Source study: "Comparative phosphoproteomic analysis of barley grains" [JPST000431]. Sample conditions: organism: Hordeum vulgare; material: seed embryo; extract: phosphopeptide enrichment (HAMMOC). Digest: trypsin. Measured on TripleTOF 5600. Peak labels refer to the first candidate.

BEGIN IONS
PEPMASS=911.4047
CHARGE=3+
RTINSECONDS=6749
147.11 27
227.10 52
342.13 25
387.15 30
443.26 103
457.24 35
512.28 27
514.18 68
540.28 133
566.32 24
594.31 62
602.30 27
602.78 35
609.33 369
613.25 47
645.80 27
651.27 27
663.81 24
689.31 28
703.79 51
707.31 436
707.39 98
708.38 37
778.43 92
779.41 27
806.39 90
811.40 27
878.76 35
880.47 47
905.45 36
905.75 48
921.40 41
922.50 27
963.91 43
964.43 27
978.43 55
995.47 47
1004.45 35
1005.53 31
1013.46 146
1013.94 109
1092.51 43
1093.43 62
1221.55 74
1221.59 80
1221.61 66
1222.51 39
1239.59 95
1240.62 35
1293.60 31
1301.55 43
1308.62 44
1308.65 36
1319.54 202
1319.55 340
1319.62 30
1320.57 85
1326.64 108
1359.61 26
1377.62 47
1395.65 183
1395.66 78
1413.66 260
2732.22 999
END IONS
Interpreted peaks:
- y1 +K, 147.11
- y10, 1239.59
- y11 +S, 1326.64
- y11²⁺, 663.81
- y12 +S, 1413.66
- b13, 1319.54
- b14²⁺ +S, 703.79
- y10-H2O, 1221.59
- y11-H2O, 1308.62
- y12-H2O, 1395.66
- b13-H2O, 1301.55
- b13-H2O²⁺, 651.27
Rank 1: SAGRPMMSN[+0.9840]GEAESSHC[+57.0215]VHC[+57.0215]SIAKK
Match probability: 0.40
Precursor neutral mass: 2731.192 Da